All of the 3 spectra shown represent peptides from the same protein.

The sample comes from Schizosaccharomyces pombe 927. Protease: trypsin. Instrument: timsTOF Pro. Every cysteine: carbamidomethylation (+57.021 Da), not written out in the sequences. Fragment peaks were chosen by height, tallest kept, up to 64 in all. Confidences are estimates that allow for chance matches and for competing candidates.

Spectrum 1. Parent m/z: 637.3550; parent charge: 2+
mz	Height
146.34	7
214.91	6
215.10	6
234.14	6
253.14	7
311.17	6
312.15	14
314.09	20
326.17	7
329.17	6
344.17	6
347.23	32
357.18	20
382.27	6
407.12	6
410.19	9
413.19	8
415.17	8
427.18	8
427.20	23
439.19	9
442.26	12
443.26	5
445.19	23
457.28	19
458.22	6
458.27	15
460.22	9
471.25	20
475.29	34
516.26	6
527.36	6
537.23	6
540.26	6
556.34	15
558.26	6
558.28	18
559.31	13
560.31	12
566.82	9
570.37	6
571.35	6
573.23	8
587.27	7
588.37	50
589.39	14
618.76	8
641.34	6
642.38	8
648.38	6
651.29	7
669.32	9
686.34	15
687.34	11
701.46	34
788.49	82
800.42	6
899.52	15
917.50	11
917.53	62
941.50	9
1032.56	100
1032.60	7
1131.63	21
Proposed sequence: AAVDESLLQLSK, near certain
Marked peaks:
1032.56 y9
788.49 y7
917.53 y8
588.37 y5
701.46 y6
475.29 y4
347.23 y3
1131.63 y10
357.18 b4
457.28 y4-H2O
458.27 y4-NH3
686.34 b7
899.52 y8-H2O
442.26 internal-SLLQ
234.14 y2
570.37 y5-H2O
571.35 y5-NH3

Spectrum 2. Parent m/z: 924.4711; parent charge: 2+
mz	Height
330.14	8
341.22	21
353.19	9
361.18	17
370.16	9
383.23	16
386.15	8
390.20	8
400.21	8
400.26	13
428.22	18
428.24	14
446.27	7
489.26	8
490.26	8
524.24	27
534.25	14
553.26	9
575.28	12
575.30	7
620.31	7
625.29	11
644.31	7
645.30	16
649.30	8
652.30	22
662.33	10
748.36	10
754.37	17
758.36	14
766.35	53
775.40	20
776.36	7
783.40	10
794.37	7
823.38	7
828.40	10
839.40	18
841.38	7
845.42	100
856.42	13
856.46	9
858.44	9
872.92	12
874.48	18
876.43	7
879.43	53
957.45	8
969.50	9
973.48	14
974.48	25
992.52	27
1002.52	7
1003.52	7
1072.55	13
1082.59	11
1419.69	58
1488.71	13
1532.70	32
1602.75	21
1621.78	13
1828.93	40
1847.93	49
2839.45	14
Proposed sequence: GQLEQSNVLLNQYDAR, near certain
Marked peaks:
766.35 y6
879.43 y7
1847.93 precursor
992.52 y8
524.24 y4
652.30 y5
1602.75 b14
775.40 y13++
839.40 b8-NH3
428.22 b4
361.18 y3
856.42 b8
625.29 b6-H2O
1082.59 b10
969.50 b9
330.14 internal-QSN
Probable co-eluting peptide: ILNSPSYVQPCVVDAGK/2 at m/z 923.97, with b3 341.22, y4 390.20, y7 748.36, y8 845.42, b8 874.48, y9 973.48, y10 1072.55, y13 1419.69

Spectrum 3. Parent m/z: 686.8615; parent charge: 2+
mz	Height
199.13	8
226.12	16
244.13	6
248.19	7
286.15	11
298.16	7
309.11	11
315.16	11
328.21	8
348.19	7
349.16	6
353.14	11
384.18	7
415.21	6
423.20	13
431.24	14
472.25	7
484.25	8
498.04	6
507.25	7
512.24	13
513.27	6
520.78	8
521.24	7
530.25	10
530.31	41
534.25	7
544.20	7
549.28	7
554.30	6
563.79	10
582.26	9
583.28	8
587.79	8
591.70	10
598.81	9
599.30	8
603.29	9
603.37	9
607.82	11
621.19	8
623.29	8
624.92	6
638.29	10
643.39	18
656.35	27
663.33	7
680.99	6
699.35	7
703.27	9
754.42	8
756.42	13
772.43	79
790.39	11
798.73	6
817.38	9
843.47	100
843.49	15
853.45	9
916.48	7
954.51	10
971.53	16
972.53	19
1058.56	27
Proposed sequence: AATASQAEIVAQGR, near certain
Marked peaks:
843.47 y8
772.43 y7
530.31 y5
1058.56 y10
972.53 y9 iso1
643.39 y6
226.12 b3-H2O
971.53 y9
431.24 y4
512.24 b6-H2O
954.51 y9-NH3
530.25 b6
754.42 y7-H2O
520.78 y10-H2O++
583.28 b7-H2O
384.18 b5-H2O
513.27 y5-NH3
244.13 b3

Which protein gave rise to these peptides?
Endocytosis protein end4 (end4, Q9P6L5).

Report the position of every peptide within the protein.
GQLEQSNVLLNQYDAR (436-451), AAVDESLLQLSK (648-659), AATASQAEIVAQGR (928-941).

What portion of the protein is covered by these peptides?
They cover 4% of the protein, 42 of its 1102 residues.